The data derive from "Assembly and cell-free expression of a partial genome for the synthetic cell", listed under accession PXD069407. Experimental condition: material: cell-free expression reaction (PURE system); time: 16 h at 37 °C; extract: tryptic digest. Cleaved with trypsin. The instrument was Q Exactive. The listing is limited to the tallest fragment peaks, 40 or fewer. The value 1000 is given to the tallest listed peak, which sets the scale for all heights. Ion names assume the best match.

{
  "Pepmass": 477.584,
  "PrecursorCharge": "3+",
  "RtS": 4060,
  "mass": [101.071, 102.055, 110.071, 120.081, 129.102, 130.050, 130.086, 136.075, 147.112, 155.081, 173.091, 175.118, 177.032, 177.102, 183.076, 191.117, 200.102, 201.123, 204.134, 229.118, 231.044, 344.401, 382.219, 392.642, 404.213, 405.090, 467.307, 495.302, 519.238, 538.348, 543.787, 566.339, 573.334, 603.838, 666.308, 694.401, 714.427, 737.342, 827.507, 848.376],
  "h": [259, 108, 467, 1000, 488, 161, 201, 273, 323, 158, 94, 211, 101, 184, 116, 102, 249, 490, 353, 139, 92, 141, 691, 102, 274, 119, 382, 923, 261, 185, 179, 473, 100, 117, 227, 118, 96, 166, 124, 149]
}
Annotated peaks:
- 120.08: immonium F
- 495.30: b5
- 382.22: b4
- 129.10: y1-H2O
- 566.34: b6
- 467.31: a5
- 204.13: y2
- 147.11: y1
- 404.21: y4
- 519.24: y5
- 101.07: immonium Q
- 200.10: internal AQ
- 666.31: y6
- 130.09: y1-NH3
- 538.35: a6
- 737.34: y7
- 155.08: internal GP
- 848.38: y8-NH3
- 694.40: b7
- 102.06: immonium E
Candidate peptides: {"RGPAIAQAFDAEGK": "firm"}
Modifications: none
Formula: C62H99N19O20
Calculated monoisotopic mass: 1429.7314 Da
Cleavages seen: 9 of 13
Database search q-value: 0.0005
Protein match: Glycine--tRNA ligase beta subunit (glyS, P67031)
Position in protein: 73-86
Observed mass: 1429.730 Da
Order not shown by the fragments: R1-A4, A11-E12